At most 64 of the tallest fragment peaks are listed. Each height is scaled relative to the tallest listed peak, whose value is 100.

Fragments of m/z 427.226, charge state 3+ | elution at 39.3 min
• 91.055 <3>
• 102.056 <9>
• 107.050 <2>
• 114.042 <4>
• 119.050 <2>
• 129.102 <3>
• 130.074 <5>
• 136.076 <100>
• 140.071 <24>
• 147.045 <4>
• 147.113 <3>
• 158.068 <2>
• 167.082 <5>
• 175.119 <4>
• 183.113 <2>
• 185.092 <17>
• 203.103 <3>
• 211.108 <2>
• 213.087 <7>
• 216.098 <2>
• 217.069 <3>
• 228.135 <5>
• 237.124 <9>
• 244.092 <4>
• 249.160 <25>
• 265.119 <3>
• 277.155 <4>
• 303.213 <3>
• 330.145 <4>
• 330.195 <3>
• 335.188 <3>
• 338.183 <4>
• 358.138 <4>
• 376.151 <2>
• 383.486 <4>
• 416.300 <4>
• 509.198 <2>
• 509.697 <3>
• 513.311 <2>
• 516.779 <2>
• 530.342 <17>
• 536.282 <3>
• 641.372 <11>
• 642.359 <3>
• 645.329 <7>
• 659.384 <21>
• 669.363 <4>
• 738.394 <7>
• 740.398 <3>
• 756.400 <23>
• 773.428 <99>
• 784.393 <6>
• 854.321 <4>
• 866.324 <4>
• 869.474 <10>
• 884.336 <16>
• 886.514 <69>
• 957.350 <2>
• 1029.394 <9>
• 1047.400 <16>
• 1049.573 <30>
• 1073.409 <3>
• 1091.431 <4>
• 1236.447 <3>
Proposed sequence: ETYLNENLRK (prob. 0.99)
Molecular formula: C55H90N16O19; Bond coverage: 8 of 9; Species: Homo sapiens; Order not shown by the fragments: E1-T2
Peak assignments: a1 at 102.056 | y1-H2O at 129.102 | imm Y at 136.076 | y1 at 147.113 | a2 at 203.103 | b2-H2O at 213.087 | int(NE-CO) at 216.098 | int(LN) at 228.135 | int(TY-CO) at 237.124 | int(NE) at 244.092 | int(YL-CO) at 249.160 | int(TY) at 265.119 | int(YL) at 277.155 | y2 at 303.213 | y5^2+ at 330.195 | int(NEN) at 358.138 | b3-H2O at 376.151 | y3 at 416.300 | y4-NH3 at 513.311 | y8-NH3^2+ at 516.779 | y4 at 530.342 | y5-H2O at 641.372 | y5-NH3 at 642.359 | y5 at 659.384 | y6-NH3 at 756.400 | y6 at 773.428 | y7 at 886.514 | y8 at 1049.573

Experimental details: Taxon: Homo sapiens. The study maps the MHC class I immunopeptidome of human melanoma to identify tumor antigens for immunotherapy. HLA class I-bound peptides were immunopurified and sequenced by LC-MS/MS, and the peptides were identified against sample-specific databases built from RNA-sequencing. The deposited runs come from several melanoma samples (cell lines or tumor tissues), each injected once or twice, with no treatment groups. The sample: extract: MHC class I immunoprecipitated peptides. No enzymatic digestion preceded the measurement of these peptides. Acquired on orbitrap.